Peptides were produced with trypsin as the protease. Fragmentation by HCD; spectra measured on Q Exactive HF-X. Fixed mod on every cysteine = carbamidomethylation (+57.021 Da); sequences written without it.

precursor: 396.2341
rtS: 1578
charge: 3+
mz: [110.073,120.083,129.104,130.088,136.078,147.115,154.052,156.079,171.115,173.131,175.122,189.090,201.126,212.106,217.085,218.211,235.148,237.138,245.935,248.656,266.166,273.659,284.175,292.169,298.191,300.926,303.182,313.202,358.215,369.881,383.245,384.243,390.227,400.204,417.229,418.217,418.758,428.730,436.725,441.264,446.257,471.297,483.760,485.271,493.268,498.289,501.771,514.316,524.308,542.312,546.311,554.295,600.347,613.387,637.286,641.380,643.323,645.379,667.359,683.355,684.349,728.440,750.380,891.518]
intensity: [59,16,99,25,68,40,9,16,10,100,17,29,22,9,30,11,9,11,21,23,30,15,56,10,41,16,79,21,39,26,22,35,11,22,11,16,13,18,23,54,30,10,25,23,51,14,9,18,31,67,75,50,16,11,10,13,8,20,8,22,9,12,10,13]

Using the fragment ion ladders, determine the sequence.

The precursor has m/z 396.2341 and charge 3+, which gives a neutral mass of 1185.680 Da.

Reading from the C-terminal end, the y series starts at water plus a proton (19.018):
y1 147.115: +128.097 = K
y2 284.175: +137.060 = H
y3 383.245: +99.070 = V
y4 546.311: +163.066 = Y
y5 645.379: +99.068 = V
Going from the last y ion to the whole peptide (MH+): 541.31 = an unassigned stretch

b series, read from the N-terminus, beginning at a proton (1.007):
b? 313.202: +312.195 = tentatively R + R
b? 384.243: +71.041 = A
b? 441.264: +57.021 = G
b? 542.312: +101.048 = T
b? 641.380: +99.068 = V

These steps get as far as [312.195]AGTVYVHK, leaving the gaps open.

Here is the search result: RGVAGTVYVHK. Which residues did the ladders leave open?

312.195: RGV, 312.191 by calculation
Calculated mass 1185.662 Da; observed 1185.680 Da.

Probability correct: 99%
Peak identities: 129.104 [y1-H2O], 546.311 [y4], 136.078 [imm. Y], 542.312 [b6], 110.073 [imm. H], 284.175 [y2], 441.264 [b5], 147.115 [y1], 384.243 [b4], 266.166 [y2-H2O], 130.088 [y1-NH3], 383.245 [y3], 400.204 [internal YVH], 313.202 [b3], 645.379 [y5], 514.316 [a6], 273.659 [y4++], 641.380 [b7], 613.387 [a7], 390.227 [p-H2O+++], 292.169 [y8+++]